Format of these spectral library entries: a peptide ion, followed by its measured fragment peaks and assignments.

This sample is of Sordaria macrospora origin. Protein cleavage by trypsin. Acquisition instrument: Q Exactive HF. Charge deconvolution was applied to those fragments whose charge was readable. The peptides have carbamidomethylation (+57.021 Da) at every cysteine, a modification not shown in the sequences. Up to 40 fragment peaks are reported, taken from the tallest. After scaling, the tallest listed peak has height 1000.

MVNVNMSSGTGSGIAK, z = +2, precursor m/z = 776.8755
129.1027 105 y1-H2O
130.0871 46 y1-NH3
147.1131 72 y1
158.1002 143
169.0977 67
175.1201 51
186.1241 368 internal VN-CO
203.1216 666 a2
214.1191 353 internal VN
218.1505 128 y2
231.1167 384 b2
237.0988 75
246.0909 56 internal NM
313.1880 44 internal VNV
328.1640 122 internal NVN
345.1597 1000 b3
388.2559 112 y4
416.2332 154 a4
444.2303 153 b4
459.2045 83 internal NVNM
475.2884 66 y5
496.2220 47
513.2489 42
532.3110 163 y6
541.2491 90 b5-NH3
558.2714 57 b5
560.2798 45
633.3578 68 y7
689.3088 52 b6
690.3824 223 y8
738.2805 50
846.4352 63 y10-H2O
864.4442 757 y10
995.4856 359 y11
1092.5033 91 y12-NH3
1109.5262 857 y12
1208.5938 199 y13
1305.5989 59
1322.6425 139 y14
1323.6296 88
Reliability: 99%

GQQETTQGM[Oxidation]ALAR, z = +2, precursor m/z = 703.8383
101.0716 158 imm(Q)
129.0660 87
169.0612 213 b2-NH3
175.1192 169 y1
186.0877 361 b2
230.1141 60 internal TQ
240.0981 107 internal QE-H2O
241.0822 43
246.1567 209 y2
258.1092 153 internal QE
297.1190 127 b3-NH3
314.1460 124 b3
341.1458 40
359.2416 76 y3
407.1533 65
425.1725 49
426.1648 49 b4-NH3
430.2775 108 y4
443.1897 71 b4
560.2817 66 y5-NH3
570.3457 217
634.3337 360 y6
639.7670 57
698.3973 146 y7-CH4SO
762.3938 204 y7
772.3602 46
799.4423 211 y8-CH4SO
863.4393 248 y8
900.4892 274 y9-CH4SO
964.4892 372 y9
1015.4947 361
1029.5308 224 y10-CH4SO
1093.5267 174 y10
1140.5651 56
1157.5914 129 y11-CH4SO
1203.5789 198 y11-H2O
1204.5667 50 y11-NH3
1221.5852 106 y11
1388.6345 120
1406.6665 1000 prec
Reliability: 99%

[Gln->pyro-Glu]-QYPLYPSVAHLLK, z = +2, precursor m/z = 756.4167
110.0720 43 imm(H)
120.0813 89
129.1026 85 y1-H2O
136.0761 218 imm(Y)
147.1132 74 y1
159.0921 40
173.1292 43
175.1207 50
183.1497 270 internal PL-CO
187.1448 65
193.0977 58
199.1082 50
211.1446 241 internal PL
215.1393 59
221.0925 64
227.1033 74
290.1141 132
308.1249 115
346.2137 74
372.1558 994 b3
374.2068 80 internal YPL
432.7689 55 y8++
443.2631 55
457.2457 216 a4
464.2610 48
485.2408 234 b4
492.2573 112 internal PSVAH
510.3424 74 y4
581.3790 55 y5
605.3421 241 internal PSVAHL
655.4202 69
656.4034 74
718.4289 142
767.4811 39 y7
846.5255 49 y8-H2O
864.5338 1000 y8
928.5236 54
1027.5966 210 y9
1091.6548 53
1092.6395 94
Reliability: 99%

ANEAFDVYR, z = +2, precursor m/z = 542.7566
86.0972 420
88.0402 76 imm(D)
102.0558 87 imm(E)
110.0719 137
120.0813 324 imm(F)
129.1028 123
136.0761 249 imm(Y)
141.0662 239
147.1130 99
157.1339 89
158.0927 155 a2
169.0613 426 b2-NH3
175.1193 443 y1
186.0878 720 b2
187.1081 452
199.1809 81
201.0873 89 internal EA
219.1499 131
226.0830 77 internal NE-H2O
244.0928 133 internal NE
247.1447 143
270.1091 146
298.1036 397 b3-NH3
298.1769 82
315.1302 321 b3
321.1559 116 y2-NH3
323.1355 162
338.1825 209 y2
341.1458 350
369.1409 169 b4-NH3
437.2518 566 y3
552.2789 527 y4
570.3000 92
614.3637 316
667.3533 157
699.3479 1000 y5
724.3752 149
770.3846 715 y6
899.4277 409 y7
1083.6055 139
Reliability: 99%

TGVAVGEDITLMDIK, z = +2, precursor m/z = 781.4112
110.0719 126
120.0813 223
129.1027 354 y1-H2O
130.0868 99 y1-NH3
136.0761 216
143.1181 192 internal VA-CO
147.1133 229 y1
159.0766 310 b2
171.1132 168 internal VA
175.1196 184
201.1239 105
213.1241 210
228.1342 123 internal GVA
244.1660 135
245.0766 114 internal ED
258.1454 907 b3
260.1976 188 y2
299.1723 155
301.1880 102 a4
311.1719 202 b4-H2O
312.1934 114
329.1830 781 b4
375.2249 141 y3
400.2568 135
401.2103 126
506.2675 184 y4
619.3522 135 y5
664.3436 154
720.3979 219 y6
770.3853 98
801.4014 170
833.4828 126 y7
917.4481 123
1045.5146 147
1046.5319 111
1077.5461 109 y9
1134.5731 1000 y10
1233.6470 305 y11
1304.6860 163 y12
1368.6952 257
Reliability: 99%

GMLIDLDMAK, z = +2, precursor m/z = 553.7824
84.0451 62
84.0815 67 imm(K-NH3)
86.0971 1000 imm(L/I)
87.0559 44
102.0555 70
110.0719 42
113.0714 226
120.0812 115
129.1028 109 y1-H2O
130.0867 68 y1-NH3
136.0760 554
147.1131 125 y1
161.0746 211 a2
185.1649 94
187.1443 96
189.0696 255 b2
197.1283 77
199.1806 157
207.1138 45
215.1394 140
218.1507 68 y2
233.0919 62
243.1334 71
257.1361 87
260.1950 47
275.1726 42
278.1138 53
302.1530 98 b3
344.1456 65 internal DLD
349.1907 72 y3
422.2413 100
464.2158 47 y4
535.3225 45
577.3018 94 y5
692.3287 254 y6
783.3987 54
805.4116 196 y7
880.4540 47
918.4987 87 y8
1174.6038 58
Reliability: 99%